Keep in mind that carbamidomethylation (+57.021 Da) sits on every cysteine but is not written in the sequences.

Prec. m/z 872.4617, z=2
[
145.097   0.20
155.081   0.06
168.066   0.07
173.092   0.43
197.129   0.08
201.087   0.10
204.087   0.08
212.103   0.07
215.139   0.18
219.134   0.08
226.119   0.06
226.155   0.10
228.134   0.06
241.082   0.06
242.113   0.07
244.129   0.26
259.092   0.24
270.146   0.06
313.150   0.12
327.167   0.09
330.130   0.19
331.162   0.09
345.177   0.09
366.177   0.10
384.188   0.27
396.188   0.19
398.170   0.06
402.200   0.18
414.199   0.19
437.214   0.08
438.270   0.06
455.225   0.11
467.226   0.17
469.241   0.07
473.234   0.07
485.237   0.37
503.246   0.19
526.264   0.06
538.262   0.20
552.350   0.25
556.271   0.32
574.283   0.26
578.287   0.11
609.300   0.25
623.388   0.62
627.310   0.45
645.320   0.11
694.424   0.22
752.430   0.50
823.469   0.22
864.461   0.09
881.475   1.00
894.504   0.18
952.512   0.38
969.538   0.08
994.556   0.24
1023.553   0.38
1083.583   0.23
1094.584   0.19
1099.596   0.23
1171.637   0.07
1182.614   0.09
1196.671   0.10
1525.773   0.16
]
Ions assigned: 219.13 (y2), 1099.60 (y10), 173.09 (b2), 244.13 (b3), 345.18 (b4), 503.25 (b6), 574.28 (b7), 645.32 (b8), 969.54 (b11), 1083.58 (b12), 1196.67 (b13), 155.08 (b2-H2O), 226.12 (b3-H2O), 327.17 (b4-H2O), 414.20 (b5-H2O), 485.24 (b6-H2O), 556.27 (b7-H2O), 627.31 (b8-H2O), 952.51 (b11-NH3), 145.10 (a2), 330.13 (internal AEE), 331.16 (internal AATS), 552.35 (internal PKVNL), 623.39 (internal PKVNLA)
Peptide call: TAATSAAAPKVNLAEEIS
P(correct): 99%
Calculated mass: 1742.9050 Da | Precursor mass error: +2.2 ppm | Bonds covered: 10 of 17 | Protein's organism: Francisella tularensis | Neutral mass: 1742.909 Da | Order not shown by the fragments: T1-A2, S5-A6, P9-V11, A14-E16, I17-S18

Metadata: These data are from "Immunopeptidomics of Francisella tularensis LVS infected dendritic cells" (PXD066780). Protease treatment was omitted before the peptides were measured. Tandem mass spectra were obtained on Q Exactive.